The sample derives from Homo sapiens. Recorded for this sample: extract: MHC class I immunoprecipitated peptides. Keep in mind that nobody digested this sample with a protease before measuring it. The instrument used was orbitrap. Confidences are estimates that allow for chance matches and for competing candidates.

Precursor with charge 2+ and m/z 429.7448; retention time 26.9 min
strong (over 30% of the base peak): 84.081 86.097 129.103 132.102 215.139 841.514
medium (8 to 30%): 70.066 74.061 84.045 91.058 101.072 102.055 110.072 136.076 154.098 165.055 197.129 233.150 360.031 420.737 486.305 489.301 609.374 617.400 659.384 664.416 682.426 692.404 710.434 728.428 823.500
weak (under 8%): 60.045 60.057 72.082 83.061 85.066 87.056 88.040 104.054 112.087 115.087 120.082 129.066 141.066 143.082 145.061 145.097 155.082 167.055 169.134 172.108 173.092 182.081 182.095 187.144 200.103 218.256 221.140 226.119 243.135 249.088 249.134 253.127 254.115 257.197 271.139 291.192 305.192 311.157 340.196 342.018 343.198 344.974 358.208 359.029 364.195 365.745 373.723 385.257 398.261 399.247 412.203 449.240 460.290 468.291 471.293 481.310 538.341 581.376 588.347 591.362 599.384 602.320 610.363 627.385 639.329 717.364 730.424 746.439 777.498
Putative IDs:
  QAAQRTAL | firm
Modifications: none; Molecular formula: C35H63N13O12; Calculated mass: 857.4719 Da; Cleavages seen: 5 of 7; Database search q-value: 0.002; From protein: AF4/FMR2 family member 3 (AFF3, P51826); Location: 382-389; Species: Homo sapiens; Measured neutral mass: 857.475 Da
Annotation: 74.061 Imm-T, 84.045 Imm-Q-NH3, 86.097 Imm-L/I, 101.072 a1, 112.087 Imm-R-NH3, 132.102 y1, 172.108 a2, 182.095 b2-H2O, 200.103 b2, 253.127 b3-H2O, 254.115 b3-NH3, 271.139 b3, 364.195 b7++, 420.737 parent-H2O++, 460.290 y4, 588.347 y5, 639.329 b6-NH3, 659.384 y6, 730.424 y7